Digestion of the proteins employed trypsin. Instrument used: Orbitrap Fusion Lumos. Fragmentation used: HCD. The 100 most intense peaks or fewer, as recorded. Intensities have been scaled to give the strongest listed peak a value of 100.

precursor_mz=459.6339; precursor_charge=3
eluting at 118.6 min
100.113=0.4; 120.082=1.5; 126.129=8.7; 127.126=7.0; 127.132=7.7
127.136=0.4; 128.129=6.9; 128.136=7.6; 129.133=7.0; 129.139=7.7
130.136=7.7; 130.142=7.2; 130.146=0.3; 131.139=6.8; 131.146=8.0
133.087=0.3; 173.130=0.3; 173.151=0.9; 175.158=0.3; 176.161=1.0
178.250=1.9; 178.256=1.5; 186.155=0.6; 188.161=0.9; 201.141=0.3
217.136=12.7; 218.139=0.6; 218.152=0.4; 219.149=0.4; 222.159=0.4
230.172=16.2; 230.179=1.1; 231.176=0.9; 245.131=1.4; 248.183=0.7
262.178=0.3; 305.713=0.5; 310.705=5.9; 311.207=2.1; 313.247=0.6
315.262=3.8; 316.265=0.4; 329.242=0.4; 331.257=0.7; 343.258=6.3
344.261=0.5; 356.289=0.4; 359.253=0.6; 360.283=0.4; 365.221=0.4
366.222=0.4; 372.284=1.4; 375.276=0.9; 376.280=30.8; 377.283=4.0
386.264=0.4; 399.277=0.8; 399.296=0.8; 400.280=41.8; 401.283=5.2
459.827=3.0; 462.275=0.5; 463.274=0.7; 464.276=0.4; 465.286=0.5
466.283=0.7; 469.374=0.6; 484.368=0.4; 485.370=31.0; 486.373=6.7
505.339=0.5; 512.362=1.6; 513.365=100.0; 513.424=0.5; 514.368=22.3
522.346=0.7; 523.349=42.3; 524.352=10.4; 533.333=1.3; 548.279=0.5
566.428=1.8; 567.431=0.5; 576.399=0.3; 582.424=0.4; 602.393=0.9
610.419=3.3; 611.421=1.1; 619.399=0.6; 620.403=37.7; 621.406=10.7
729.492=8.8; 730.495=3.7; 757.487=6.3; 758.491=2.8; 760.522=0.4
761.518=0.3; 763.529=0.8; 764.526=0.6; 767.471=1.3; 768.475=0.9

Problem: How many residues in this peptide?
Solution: 8 residues long.

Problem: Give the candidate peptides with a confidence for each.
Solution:
- [TMT6plex]-LGLPFPFK[TMT6plex], 99%

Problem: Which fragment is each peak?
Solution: 513.365 b3, 523.349 y2, 400.280 b2, 620.403 y3, 485.370 a3, 376.280 y1, 514.368 b3 M+1, 230.172 cleaved tag, 217.136 internal PF-CO, 621.406 y3 M+1, 524.352 y2 M+1, 729.492 a5, 126.129 reporter, 131.146 reporter, 127.132 reporter, 129.139 reporter, 130.136 reporter, 128.136 reporter, 130.142 reporter, 127.126 reporter, 129.133 reporter, 128.129 reporter, 131.139 reporter, 486.373 a3 M+1, 343.258 b1, 757.487 b5, 310.705 y3++, 401.283 b2 M+1, 377.283 y1 M+1, 315.262 a1, 730.495 a5 M+1, 610.419 b4, 758.491 b5 M+1, 311.207 y3++ M+1, 120.082 immonium F, 372.284 a2, 245.131 internal PF, 767.471 y4, 611.421 b4 M+1, 602.393 y3-H2O, 768.475 y4 M+1, 231.176 cleaved tag M+1, 218.139 internal PF-CO M+1, 359.253 y1-NH3, 344.261 b1 M+1, 505.339 y2-H2O, 582.424 a4, 127.136 reporter, 316.265 a1 M+1, 262.178 y2++, 130.146 reporter

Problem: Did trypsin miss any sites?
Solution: No.

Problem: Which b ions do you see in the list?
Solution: b1, b2, b3, b4 and b5.

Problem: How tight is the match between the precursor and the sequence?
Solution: Compared with the calculated m/z (459.6284), the error amounts to +12.0 ppm.